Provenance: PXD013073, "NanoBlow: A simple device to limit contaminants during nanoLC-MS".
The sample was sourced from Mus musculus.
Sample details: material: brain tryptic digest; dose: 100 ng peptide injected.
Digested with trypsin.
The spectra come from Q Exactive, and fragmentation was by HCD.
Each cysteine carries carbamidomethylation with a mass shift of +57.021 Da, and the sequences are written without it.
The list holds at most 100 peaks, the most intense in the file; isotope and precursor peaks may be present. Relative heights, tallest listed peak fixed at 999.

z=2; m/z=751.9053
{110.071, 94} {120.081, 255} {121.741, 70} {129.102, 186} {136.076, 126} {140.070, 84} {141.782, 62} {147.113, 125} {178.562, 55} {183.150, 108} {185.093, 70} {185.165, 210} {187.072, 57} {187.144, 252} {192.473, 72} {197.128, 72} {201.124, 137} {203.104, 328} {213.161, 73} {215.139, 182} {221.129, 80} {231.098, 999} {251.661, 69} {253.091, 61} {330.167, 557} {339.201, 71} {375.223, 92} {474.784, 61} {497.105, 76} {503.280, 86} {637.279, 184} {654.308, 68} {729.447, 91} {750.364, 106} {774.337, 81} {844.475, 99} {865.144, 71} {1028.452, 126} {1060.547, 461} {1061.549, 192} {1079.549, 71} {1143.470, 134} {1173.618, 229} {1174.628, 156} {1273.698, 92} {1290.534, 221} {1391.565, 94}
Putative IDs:
- TEVLSEDLLQVEK (very strong, 99%)
Calculated mass: 1501.7876 Da; Mass error: +5.6 ppm; Matched intensity: 57%; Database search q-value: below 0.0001; Measured neutral mass: 1501.796 Da; Residues whose order the peaks leave open: T1-E2, S5-E6, V11-E12
Interpreted peaks: 129.102 (y1-H2O) | 147.113 (y1) | 185.165 (int. VL-CO) | 201.124 (int. LS) | 203.104 (a2) | 213.161 (int. VL) | 231.098 (b2) | 330.167 (b3) | 375.223 (y3) | 503.280 (y4) | 729.447 (y6) | 774.337 (b7) | 844.475 (y7) | 1060.547 (y9) | 1061.549 (y9 iso1) | 1173.618 (y10) | 1174.628 (y10 iso1)
Further peaks fit a co-eluting peptide: ITFDDYIACCVK [z=2] - 215.139 (b2) | 637.279 (y5) | 750.364 (y6) | 1028.452 (y8) | 1143.470 (y9)